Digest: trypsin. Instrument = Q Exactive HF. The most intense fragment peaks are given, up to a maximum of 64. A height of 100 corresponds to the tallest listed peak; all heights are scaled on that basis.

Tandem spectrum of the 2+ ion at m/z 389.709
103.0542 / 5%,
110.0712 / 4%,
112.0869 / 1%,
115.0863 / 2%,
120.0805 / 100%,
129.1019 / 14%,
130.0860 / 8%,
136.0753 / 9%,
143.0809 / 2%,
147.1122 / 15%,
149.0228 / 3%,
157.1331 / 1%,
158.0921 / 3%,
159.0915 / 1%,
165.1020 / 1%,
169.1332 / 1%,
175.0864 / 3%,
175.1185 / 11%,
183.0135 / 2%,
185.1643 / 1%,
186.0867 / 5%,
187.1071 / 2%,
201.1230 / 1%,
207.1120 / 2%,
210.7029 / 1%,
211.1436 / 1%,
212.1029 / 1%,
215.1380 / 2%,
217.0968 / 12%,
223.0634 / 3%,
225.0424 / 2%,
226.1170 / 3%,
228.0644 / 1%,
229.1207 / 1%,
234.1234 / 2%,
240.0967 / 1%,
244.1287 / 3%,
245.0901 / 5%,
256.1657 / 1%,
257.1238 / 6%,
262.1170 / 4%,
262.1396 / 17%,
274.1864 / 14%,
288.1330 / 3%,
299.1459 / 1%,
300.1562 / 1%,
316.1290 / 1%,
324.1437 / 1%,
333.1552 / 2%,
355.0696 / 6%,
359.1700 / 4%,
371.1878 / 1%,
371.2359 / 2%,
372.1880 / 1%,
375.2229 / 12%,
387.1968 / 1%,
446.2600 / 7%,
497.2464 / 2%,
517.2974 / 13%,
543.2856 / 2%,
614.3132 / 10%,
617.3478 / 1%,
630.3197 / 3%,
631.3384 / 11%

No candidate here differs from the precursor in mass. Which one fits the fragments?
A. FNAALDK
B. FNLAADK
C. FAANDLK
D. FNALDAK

A: FNAALDK. Totals of matched b and y ions: 8 for A, 5 for B, 3 for C and 6 for D.

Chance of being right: 99%
Peaks accounted for:
internal AA-CO	115.0863
imm. F	120.0805
y1-H2O	129.1019
y1-NH3	130.0860
internal AA	143.0809
y1	147.1122
internal NA-CO	158.0921
internal NA	186.0867
a2	234.1234
y2-H2O	244.1287
b2-NH3	245.0901
internal AAL	256.1657
internal NAA	257.1238
b2	262.1170
y2	262.1396
internal ALD	300.1562
b3-NH3	316.1290
b3	333.1552
y3	375.2229
y4	446.2600
y5	517.2974
y6-NH3	614.3132
y6	631.3384